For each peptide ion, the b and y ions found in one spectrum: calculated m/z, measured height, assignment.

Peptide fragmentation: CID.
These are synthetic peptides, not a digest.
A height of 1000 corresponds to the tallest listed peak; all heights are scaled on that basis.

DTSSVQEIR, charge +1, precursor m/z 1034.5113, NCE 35
919.4843|1000 y8
747.3156|30 b7
818.4366|30 y7
644.3726|20 y5
731.4046|20 y6
860.3996|20 b8

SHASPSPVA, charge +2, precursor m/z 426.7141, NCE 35
382.1903|1000 b8²⁺
383.1674|380 b4
332.6561|350 b7²⁺
567.2521|170 b6
286.1761|150 y3
763.3734|70 b8
373.2082|50 y4
470.2609|10 y5

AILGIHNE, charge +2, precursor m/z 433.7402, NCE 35
682.3519|1000 y6
569.2678|450 y5
341.6796|380 y6²⁺
185.1284|370 b2
298.2125|160 b3
399.1623|100 y3
512.2463|80 y4
355.2340|60 b4
468.3181|50 b5
398.2216|20 y7²⁺
262.1034|10 y2
605.3770|10 b6
719.4199|10 b7

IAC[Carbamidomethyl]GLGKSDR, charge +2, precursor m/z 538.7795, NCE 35
446.7189|1000 y8²⁺
482.2375|550 y9²⁺
562.2944|420 y5
732.3999|360 y7
892.4305|240 y8
902.4400|190 b9
377.1779|140 y3
675.3784|90 y6
175.1190|80 y1
345.1591|80 b3
402.1806|80 b4
515.2646|80 b5
505.2729|70 y4
185.1284|30 b2
366.7036|30 y7²⁺
700.3810|30 b7
963.4677|30 y9
290.1459|20 y2
572.2861|20 b6
338.1928|10 y6²⁺
787.4131|10 b8

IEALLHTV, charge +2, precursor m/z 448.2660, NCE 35
653.3981|1000 y6
243.1339|530 b2
469.2769|150 y4
314.1711|130 b3
582.3610|130 y5
427.2551|90 b4
782.4407|90 y7
356.1928|80 y3
389.7265|50 b7²⁺
677.3981|50 b6
219.1339|30 y2
540.3392|30 b5
778.4457|20 b7
391.7240|10 y7²⁺

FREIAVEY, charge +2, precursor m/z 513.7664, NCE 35
845.4516|1000 b7
716.4090|910 b6
182.0812|380 y1
423.2294|260 b7²⁺
311.1237|240 y2
617.3406|140 b5
410.1922|130 y3
546.3035|100 b4
481.2293|70 y4
433.2194|60 b3
358.7081|20 b6²⁺
304.1768|10 b2

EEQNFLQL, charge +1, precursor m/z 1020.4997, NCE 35
889.4050|1000 b7
761.3464|680 b6
648.2624|260 b5
762.4145|110 y6
501.1940|60 b4
634.3559|40 y5
520.3130|30 y4
373.2445|20 y3
891.4570|20 y7
387.1510|10 b3

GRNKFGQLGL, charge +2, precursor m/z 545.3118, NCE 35
451.2538|1000 b8²⁺
479.7645|679 b9²⁺
788.4162|631 b7
456.2677|476 b4
603.3362|393 b5
660.3576|250 b6
302.2074|238 y3
634.3559|143 y6
214.1299|131 b2
876.4938|131 y8
328.1728|119 b3
330.6824|119 b6²⁺
394.7117|107 b7²⁺
487.2875|107 y5
189.1234|95 y2
430.2660|95 y4
901.5002|83 b8
762.4509|71 y7
438.7505|36 y8²⁺
516.8011|36 y9²⁺
958.5217|36 b9
381.7291|12 y7²⁺

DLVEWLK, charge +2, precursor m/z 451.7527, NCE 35
674.3872|1000 y5
229.1183|400 b2
575.3188|380 y4
328.1867|160 b3
756.3926|50 b6
446.2762|40 y3
337.6972|30 y5²⁺
147.1128|20 y1
260.1969|20 y2
394.2393|10 y6²⁺